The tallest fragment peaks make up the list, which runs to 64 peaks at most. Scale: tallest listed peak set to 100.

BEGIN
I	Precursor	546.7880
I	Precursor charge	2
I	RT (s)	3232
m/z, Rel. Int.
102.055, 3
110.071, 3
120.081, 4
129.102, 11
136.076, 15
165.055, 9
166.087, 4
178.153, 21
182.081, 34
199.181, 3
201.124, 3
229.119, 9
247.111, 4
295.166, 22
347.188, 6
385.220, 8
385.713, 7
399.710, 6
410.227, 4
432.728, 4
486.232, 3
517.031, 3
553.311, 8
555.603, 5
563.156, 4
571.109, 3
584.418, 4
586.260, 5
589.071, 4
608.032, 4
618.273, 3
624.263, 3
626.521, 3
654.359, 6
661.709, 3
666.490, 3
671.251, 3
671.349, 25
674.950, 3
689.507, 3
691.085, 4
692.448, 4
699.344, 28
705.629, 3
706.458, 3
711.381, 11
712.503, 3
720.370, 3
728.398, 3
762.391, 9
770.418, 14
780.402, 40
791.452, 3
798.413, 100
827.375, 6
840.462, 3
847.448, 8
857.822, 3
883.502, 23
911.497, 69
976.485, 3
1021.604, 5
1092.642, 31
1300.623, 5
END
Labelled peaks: 182.08 = y1 +Y, 295.17 = y2 +L, 385.22 = b3 +RLD, 553.31 = b5 +PA, 654.36 = b6 +T, 711.38 = b7 +G, 798.41 = b8 +S, 399.71 = b8^2, 911.50 = b9 +L, 347.19 = b7-H2O^2, 780.40 = b8-H2O, 770.42 = a8, 883.50 = a9, 201.12 = internal-SL, 229.12 = internal-LD, 136.08 = imm(Y)
Possible peptides:
  RLDPATGSLY (confident)
PTMs: none; Theoretical neutral mass: 1091.5611 Da; Backbone bonds with an ion: 6 of 9; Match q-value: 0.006; From protein: Protocadherin Fat 1 (FAT1, Q14517); Order not shown by the fragments: R1-D3, P4-A5

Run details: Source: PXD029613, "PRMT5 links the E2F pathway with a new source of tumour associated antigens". The sample was prepared from Homo sapiens. Conditions of this sample: strain: HCT116; material: colon cancer cells. Protease treatment was omitted before the peptides were measured. Source instrument: Orbitrap Fusion Lumos.